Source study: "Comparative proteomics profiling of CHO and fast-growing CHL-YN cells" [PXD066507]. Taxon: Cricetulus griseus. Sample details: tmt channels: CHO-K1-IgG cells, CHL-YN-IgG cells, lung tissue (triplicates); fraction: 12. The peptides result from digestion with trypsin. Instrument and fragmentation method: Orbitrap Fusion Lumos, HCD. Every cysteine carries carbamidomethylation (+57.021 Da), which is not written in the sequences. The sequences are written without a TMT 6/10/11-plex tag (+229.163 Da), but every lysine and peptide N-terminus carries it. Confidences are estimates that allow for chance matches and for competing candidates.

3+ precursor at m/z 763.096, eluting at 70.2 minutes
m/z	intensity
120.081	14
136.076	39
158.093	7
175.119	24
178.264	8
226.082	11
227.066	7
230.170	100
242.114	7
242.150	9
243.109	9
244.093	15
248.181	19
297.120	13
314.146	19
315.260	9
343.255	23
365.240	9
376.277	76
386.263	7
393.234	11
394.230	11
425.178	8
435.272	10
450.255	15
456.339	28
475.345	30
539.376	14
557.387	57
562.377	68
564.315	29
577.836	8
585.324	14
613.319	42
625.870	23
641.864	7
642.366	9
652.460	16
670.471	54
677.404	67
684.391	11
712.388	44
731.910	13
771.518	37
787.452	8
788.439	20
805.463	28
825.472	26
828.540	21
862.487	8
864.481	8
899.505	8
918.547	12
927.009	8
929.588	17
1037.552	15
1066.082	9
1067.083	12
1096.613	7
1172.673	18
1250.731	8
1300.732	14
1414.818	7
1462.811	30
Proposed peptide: YGYVLPDITKDELFR (very high, 99%)
Modifications: only the fixed ones; Monoisotopic mass: 2286.2666 Da; Share of listed intensity explained: 38%; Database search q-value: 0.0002; Observed mass: 2286.266 Da
Explained peaks:
120.081	14	immonium F
136.076	39	immonium Y
158.093	7	y(1)-NH3
175.119	24	y(1)
178.264	8	none
226.082	11	none
227.066	7	none
230.170	100	tag ion
242.114	7	none
242.150	9	none
243.109	9	none
244.093	15	none
248.181	19	none
297.120	13	none
314.146	19	none
315.260	9	none
343.255	23	none
365.240	9	a(1)
376.277	76	none
386.263	7	none
393.234	11	b(1)
394.230	11	none
425.178	8	none
435.272	10	y(3)
450.255	15	b(2)
456.339	28	none
475.345	30	none
539.376	14	none
557.387	57	none
562.377	68	none
564.315	29	y(4)
577.836	8	none
585.324	14	a(3)
613.319	42	b(3)
625.870	23	y(8)^2
641.864	7	none
642.366	9	none
652.460	16	none
670.471	54	none
677.404	67	none
684.391	11	a(4)
712.388	44	b(4)
731.910	13	y(10)^2
771.518	37	none
787.452	8	none
788.439	20	none
805.463	28	none
825.472	26	b(5)
828.540	21	none
862.487	8	b(11)^2
864.481	8	none
899.505	8	internal PDITKD
918.547	12	none
927.009	8	b(12)^2
929.588	17	none
1037.552	15	b(7)
1066.082	9	none
1067.083	12	none
1096.613	7	none
1172.673	18	none
1250.731	8	y(8)
1300.732	14	none
1414.818	7	none
1462.811	30	y(10)